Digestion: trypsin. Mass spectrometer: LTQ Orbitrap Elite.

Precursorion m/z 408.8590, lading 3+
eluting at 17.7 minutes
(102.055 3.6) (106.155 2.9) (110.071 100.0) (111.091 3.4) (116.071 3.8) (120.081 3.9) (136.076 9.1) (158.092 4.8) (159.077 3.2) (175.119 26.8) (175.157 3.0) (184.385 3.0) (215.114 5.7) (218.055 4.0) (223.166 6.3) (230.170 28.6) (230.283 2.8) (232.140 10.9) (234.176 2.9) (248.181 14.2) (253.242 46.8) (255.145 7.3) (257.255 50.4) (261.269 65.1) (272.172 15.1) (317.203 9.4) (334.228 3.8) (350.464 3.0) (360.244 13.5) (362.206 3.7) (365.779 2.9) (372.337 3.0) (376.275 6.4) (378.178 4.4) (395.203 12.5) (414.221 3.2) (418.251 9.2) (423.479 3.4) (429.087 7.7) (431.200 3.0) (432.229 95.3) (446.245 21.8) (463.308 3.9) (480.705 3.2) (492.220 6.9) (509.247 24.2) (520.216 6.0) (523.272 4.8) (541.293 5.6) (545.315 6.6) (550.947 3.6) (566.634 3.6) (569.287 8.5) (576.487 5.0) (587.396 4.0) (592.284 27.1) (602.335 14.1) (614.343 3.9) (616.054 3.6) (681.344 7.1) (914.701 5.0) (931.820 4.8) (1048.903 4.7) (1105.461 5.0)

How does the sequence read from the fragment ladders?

The precursor m/z of 408.8590 at charge 3+ translates to a neutral mass of 1223.555 Da.

y-ion series, C-terminus onward, starting at 19.018 (water plus a proton):
y1 175.119: +156.101 = R
y2 232.140: +57.021 = G
y3 395.203: +163.063 = Y
y4 509.247: +114.044 = N
Intact peptide (MH+) less the final y ion: 715.32 = an unassigned stretch

b series, read from the N-terminus, starting from a proton (1.007):
b1 317.203: +316.196 = S with the terminal +229.16
b2 432.229: +115.026 = D
b3 569.287: +137.058 = H

Given the precursor mass, the b ion at 569.287 and the y ion at 509.247 break bonds that are 147.04 apart: M(+15.99)

The peptide [TMT6plex]-SDHM[Oxidation]NYGR is the match, with a theoretical mass of 1223.556 Da.

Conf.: near certain, 99%
What each peak is:
- 110.071: imm H
- 136.076: imm Y
- 158.092: y_1-NH3
- 175.119: y_1
- 215.114: y_2-NH3
- 230.170: tag ion
- 232.140: y_2
- 317.203: b_1
- 378.178: y_3-NH3
- 395.203: y_3
- 414.221: b_2-H2O
- 432.229: b_2
- 492.220: y_4-NH3
- 509.247: y_4
- 541.293: a_3
- 569.287: b_3
- 592.284: y_5-CH4SO